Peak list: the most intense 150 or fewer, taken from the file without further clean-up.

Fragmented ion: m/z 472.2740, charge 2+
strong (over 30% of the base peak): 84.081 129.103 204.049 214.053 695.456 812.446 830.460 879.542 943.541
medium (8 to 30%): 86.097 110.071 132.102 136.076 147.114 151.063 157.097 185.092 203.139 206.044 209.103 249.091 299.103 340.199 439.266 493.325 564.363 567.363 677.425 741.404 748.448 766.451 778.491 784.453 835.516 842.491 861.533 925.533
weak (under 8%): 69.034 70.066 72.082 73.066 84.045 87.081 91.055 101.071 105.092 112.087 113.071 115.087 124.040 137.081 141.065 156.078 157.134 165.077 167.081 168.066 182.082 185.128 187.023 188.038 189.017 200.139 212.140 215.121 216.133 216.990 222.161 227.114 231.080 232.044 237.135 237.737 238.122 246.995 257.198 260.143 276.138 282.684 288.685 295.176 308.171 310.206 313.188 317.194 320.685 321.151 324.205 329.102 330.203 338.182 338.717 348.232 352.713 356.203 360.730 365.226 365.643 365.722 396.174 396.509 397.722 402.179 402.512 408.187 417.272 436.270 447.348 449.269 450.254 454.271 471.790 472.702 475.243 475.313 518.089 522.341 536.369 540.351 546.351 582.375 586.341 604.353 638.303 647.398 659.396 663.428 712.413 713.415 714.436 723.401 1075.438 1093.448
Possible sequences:
- TM[Oxidation]KKVHAL, firm, 99%
PTMs: oxidation on M2 | Chemical formula: C41H74N12O11S | Monoisotopic mass: 942.5321 Da | Explained intensity: 45% | Backbone bonds with an ion: 7 of 7 | Protein match: Tissue factor pathway inhibitor (TFPI, P10646) | Protein positions: 4-11 | Taxon: Homo sapiens | Residues the ladder does not order: none
Fragment assignments: 72.082 immonium V, 84.081 immonium K-NH3, 86.097 immonium L/I, 110.071 immonium H, 132.102 y1, 185.092 b2-CH4SO, 185.128 y2-H2O, 203.139 y2, 231.080 b2-H2O, 249.091 b2, 308.171 internal-VHA, 313.188 b3-CH4SO, 340.199 y3, 348.232 y6²⁺, 397.722 b7-H2O²⁺, 436.270 internal-KVHA, 439.266 y4, 493.325 internal-KKVH, 540.351 b5-CH4SO, 567.363 y5, 586.341 b5-H2O, 604.353 b5, 695.456 y6, 713.415 a6, 723.401 b6-H2O, 741.404 b6, 748.448 b7-CH4SO, 778.491 y7-CH4SO, 784.453 a7, 812.446 b7, 842.491 y7, 943.541 p

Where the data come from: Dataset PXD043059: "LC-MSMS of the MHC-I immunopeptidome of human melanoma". Organism: Homo sapiens. Recorded for this sample: extract: MHC class I immunoprecipitated peptides. The peptides were not produced by a protease digestion step. What were the spectra measured on? orbitrap.